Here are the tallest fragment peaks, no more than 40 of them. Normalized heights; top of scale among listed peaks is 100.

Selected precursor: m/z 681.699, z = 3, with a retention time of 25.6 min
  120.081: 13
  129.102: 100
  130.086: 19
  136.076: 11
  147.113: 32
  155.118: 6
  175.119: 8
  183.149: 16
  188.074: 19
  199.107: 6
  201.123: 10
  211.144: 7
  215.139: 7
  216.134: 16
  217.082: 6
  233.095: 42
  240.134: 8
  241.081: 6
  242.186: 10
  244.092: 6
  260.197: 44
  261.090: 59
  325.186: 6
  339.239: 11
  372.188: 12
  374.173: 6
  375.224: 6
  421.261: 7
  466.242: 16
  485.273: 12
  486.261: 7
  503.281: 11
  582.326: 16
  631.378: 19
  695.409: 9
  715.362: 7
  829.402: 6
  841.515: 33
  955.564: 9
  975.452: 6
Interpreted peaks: 147.113 y1, 260.197 y2, 375.224 y3, 503.281 y4, 631.378 y5, 841.515 y7, 421.261 y7++, 955.564 y8, 261.090 b2, 374.173 b3, 975.452 b8, 129.102 y1-H2O, 130.086 y1-NH3, 242.186 y2-H2O, 485.273 y4-H2O, 486.261 y4-NH3, 233.095 a2, 183.149 internal PI-CO, 201.123 internal IS, 211.144 internal PI, 216.134 internal SK, 244.092 internal QD, 325.186 internal LNP, 339.239 internal PIK, 372.188 internal KQD, 582.326 internal PIKQD, 695.409 internal PIKQDI
Peptide call: MEISKEEQLNPIKQDIK (99%)
Formula: C88H151N23O30S; Calculated monoisotopic mass: 2042.0718 Da; Explained intensity: 82%; Backbone bonds with an ion: 10 of 16; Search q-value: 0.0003; Source protein: Inorganic pyrophosphatase (AA0117_g6906, A0A177DNM8); Neutral mass: 2042.075 Da; Residues whose order the peaks leave open: M1-E2, S4-Q8, P11-I12

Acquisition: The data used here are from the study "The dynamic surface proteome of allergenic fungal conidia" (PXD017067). Peptides were produced with trypsin as the protease. Instrument used: Q Exactive.